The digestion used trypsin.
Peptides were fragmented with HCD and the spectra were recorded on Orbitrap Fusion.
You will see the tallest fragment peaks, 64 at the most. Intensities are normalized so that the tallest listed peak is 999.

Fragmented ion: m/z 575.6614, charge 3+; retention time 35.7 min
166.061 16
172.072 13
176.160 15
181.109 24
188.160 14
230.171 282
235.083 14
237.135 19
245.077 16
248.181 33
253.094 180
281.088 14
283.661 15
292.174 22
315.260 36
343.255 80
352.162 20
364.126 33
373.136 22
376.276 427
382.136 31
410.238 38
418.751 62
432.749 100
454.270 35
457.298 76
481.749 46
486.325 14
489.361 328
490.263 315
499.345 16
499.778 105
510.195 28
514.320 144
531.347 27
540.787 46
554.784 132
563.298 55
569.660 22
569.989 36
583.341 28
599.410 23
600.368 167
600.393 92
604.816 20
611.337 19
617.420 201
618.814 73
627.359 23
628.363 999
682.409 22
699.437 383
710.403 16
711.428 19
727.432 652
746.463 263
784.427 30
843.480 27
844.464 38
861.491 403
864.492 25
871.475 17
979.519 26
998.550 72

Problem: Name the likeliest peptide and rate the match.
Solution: [TMT6plex]-LNGNVHDEQLK[TMT6plex]
P(correct): 99%

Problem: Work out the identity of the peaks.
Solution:
y1	376.276
y2	489.361
y3	617.420
y4	746.463
y5	861.491
y6	998.550
y6(2+)	499.778
b1	343.255
b2	457.298
b3	514.320
b4	628.363
b5	727.432
b6	864.492
b6(2+)	432.749
b7	979.519
b7(2+)	490.263
b8(2+)	554.784
b9(2+)	618.814
y3-H2O	599.410
y3-NH3	600.393
y5-H2O	843.480
y5-NH3	844.464
b4-NH3	611.337
b5-NH3	710.403
b7-NH3(2+)	481.749
a1	315.260
a3	486.325
a4	600.368
a5	699.437
p-H2O(3+)	569.660
p-NH3(3+)	569.989
internal NG	172.072
internal VH	237.135
internal DE	245.077
internal HD	253.094
internal VHD	352.162
internal HDE-H2O	364.126
internal DEQ	373.136
internal HDE	382.136
internal HDEQ	510.195
whole tag	230.171

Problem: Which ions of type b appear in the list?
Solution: b1, b2, b3, b4, b5, b6, b7, b8 and b9.